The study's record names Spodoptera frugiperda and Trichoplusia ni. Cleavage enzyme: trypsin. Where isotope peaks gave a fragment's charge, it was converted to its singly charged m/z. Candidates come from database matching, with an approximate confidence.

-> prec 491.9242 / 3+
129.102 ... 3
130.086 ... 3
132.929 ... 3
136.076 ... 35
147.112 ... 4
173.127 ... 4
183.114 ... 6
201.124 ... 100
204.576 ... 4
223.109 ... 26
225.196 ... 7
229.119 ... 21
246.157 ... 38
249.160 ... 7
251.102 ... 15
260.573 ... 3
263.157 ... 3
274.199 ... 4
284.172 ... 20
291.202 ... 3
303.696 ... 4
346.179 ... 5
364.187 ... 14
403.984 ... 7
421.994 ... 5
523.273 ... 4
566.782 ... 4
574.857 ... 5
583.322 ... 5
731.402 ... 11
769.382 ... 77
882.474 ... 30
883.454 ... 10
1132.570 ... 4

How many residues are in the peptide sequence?
Its length is 13 residues.

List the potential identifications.
DLLSYLGEDAIHK (prob. 99%)

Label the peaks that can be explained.
y1-H2O = 129.10 | y1-NH3 = 130.09 | immonium Y = 136.08 | y1 = 147.11 | a2 = 201.12 | SY-CO internal = 223.11 | b2 = 229.12 | SY internal = 251.10 | y2 = 284.17 | LSY-H2O internal = 346.18 | LSY internal = 364.19 | y9++ = 523.27 | y10++ = 566.78 | y5 = 583.32 | y7 = 769.38 | y8 = 882.47 | y10 = 1132.57

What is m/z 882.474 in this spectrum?
It is y8 at m/z 882.474: the last 8 residues (LGEDAIHK), charge 1+.

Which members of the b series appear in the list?
b2.